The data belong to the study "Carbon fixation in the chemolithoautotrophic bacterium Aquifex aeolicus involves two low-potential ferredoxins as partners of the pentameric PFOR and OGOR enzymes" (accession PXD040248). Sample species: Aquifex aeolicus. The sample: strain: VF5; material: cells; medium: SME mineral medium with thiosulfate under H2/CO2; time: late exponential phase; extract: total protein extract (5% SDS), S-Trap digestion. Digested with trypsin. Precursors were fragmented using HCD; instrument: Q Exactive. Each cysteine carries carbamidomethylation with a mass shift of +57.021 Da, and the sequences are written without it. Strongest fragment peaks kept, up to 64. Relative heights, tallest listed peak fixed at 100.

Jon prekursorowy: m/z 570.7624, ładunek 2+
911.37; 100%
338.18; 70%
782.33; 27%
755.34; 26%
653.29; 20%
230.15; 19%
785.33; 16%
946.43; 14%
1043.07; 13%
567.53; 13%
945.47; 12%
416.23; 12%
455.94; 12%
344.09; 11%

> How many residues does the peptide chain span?
It contains 9 residues.

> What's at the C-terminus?
That is arginine (R).

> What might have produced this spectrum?
TKEEAEDYR
Probability correct: 99%

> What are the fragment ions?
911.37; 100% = y(7)
338.18; 70% = y(2)
782.33; 27% = y(6)
755.34; 26% = unknown
653.29; 20% = y(5)
230.15; 19% = b(2)
785.33; 16% = b(7)-H2O
946.43; 14% = unknown
1043.07; 13% = unknown
567.53; 13% = unknown
945.47; 12% = unknown
416.23; 12% = unknown
455.94; 12% = unknown
344.09; 11% = unknown

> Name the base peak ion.
m/z 911.37 is due to y(7), that is, the last 7 residues (EEAEDYR), charge 1+.